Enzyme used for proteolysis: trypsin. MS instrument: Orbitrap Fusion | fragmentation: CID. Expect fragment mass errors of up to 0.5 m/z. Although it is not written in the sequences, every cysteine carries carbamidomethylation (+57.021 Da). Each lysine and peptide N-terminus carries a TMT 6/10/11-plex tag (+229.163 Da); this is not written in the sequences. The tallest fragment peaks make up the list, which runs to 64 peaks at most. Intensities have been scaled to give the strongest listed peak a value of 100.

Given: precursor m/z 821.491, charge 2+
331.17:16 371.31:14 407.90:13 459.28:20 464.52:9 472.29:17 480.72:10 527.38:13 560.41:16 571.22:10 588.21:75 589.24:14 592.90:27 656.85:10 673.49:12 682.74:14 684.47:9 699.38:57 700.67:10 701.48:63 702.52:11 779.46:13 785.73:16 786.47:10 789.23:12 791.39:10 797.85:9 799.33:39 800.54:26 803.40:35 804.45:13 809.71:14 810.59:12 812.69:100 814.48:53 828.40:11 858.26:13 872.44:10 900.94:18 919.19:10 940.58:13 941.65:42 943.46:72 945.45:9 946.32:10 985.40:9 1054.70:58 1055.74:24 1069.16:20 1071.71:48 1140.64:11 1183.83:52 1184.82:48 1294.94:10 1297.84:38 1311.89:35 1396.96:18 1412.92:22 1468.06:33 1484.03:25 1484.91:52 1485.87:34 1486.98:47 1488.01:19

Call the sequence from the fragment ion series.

The neutral mass of the precursor (m/z 821.491, 2+) is 1640.967 Da.

The y ladder begins at 19.018 (water plus a proton) and is read from the C-terminus:
y 699.38: +680.36 = residues not identified by this step
y 828.40: +129.02 = E
y 941.65: +113.25 = L/I
y 1054.70: +113.05 = L/I
y 1183.83: +129.13 = E
y 1311.89: +128.06 = Q
MH+ - last y ion: 330.08 = T with the terminal +229.16

b series | from N-terminus | start H+ (1.007):
b1 331.17: +330.16 = T with the terminal +229.16
b2 459.28: +128.11 = Q
b3 588.21: +128.93 = E
b4 701.48: +113.27 = L/I
b5 814.48: +113.00 = L/I
b6 943.46: +128.98 = E
b7 1071.71: +128.25 = Q
b9 1297.84: +226.13 = a gap that could be E + P, or L/I + L/I
b10 1396.96: +99.12 = V
b11 1468.06: +71.10 = A
Whole peptide (MH+, less water) minus the last b ion: 155.90 = R

These singly charged ions give only part of the sequence: TQELLEQ<gap 226.13>VAR. Leu and Ile weigh the same, so both are written L.

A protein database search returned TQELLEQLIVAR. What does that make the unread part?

LI accounts for the 226.13 gap (calc. 226.168).
Total: 1640.966 Da calculated, 1640.967 Da from the precursor.

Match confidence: 99%
Peaks accounted for:
ion	m/z
y6	699.38
y7	828.40
y8	941.65
y9	1054.70
y10	1183.83
y11	1311.89
b1	331.17
b2	459.28
b3	588.21
b4	701.48
b5	814.48
b6	943.46
b7	1071.71
b9	1297.84
b10	1396.96
b11	1468.06
b4-NH3	684.47
a3	560.41
a4	673.49
a5	786.47
b3-NH3 or y5	571.22
precursor-H2O++	812.69
b3 isotope	589.24
b4 isotope	702.52
y9 isotope	1055.74